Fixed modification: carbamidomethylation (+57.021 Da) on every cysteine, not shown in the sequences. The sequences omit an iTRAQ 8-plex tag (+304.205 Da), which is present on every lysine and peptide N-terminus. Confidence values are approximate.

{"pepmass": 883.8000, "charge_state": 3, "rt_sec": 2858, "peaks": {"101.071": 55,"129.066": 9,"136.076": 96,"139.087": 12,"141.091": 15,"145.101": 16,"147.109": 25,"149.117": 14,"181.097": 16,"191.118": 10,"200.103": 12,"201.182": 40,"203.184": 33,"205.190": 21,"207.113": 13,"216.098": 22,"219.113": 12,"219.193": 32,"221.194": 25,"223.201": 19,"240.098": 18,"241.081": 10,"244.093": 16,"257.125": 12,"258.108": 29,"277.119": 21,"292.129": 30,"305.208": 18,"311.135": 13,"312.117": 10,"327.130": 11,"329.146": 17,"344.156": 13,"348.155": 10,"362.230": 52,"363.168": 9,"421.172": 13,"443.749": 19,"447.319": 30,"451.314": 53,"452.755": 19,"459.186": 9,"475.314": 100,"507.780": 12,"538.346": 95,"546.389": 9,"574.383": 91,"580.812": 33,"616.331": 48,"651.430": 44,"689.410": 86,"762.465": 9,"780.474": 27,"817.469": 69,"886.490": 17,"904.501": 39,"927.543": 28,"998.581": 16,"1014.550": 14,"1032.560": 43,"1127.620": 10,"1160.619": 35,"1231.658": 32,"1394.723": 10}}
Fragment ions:
* 451.314 = y1 +K
* 538.346 = y2 +S
* 651.430 = y3 +I
* 780.474 = y4 +E
* 927.543 = y5 +F
* 998.581 = y6 +A
* 1127.620 = y7 +E
* 362.230 = b1 +G
* 475.314 = b2 +I
* 574.383 = b3 +V
* 689.410 = b4 +D
* 817.469 = b5 +Q
* 904.501 = b6 +S
* 1032.560 = b7 +Q
* 1160.619 = b8 +Q
* 1231.658 = b9 +A
* 1394.723 = b10 +Y
* 762.465 = y4-H2O
* 886.490 = b6-H2O
* 1014.550 = b7-H2O
* 447.319 = a2
* 546.389 = a3
* 191.118 = internal-AF-CO
* 200.103 = internal-QA
* 216.098 = internal-QS
* 219.113 = internal-AF
* 240.098 = internal-QE-H2O
* 244.093 = internal-DQ
* 257.125 = internal-QQ
* 258.108 = internal-QE
* 277.119 = internal-FE
* 292.129 = internal-YQ
* 311.135 = internal-QEA-H2O
* 329.146 = internal-QEA
* 344.156 = internal-QSQ
* 348.155 = internal-EAF
* 363.168 = internal-QAY
* 421.172 = internal-YQE
* 101.071 = imm(Q)
* 136.076 = imm(Y)
Best hit: GIVDQSQQAYQEAFEISK - 99%
Molecular formula: C103[13C]14H185N29[15N]2O38
Theoretical neutral mass: 2648.3907 Da
Mass error: -4.7 ppm
Explained intensity: 73%
Bond coverage: 17 of 17

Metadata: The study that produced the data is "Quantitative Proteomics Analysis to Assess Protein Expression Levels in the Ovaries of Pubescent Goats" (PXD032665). Material from Capra hircus was analysed. Enzyme used for proteolysis: trypsin. Acquisition instrument: Q Exactive HF.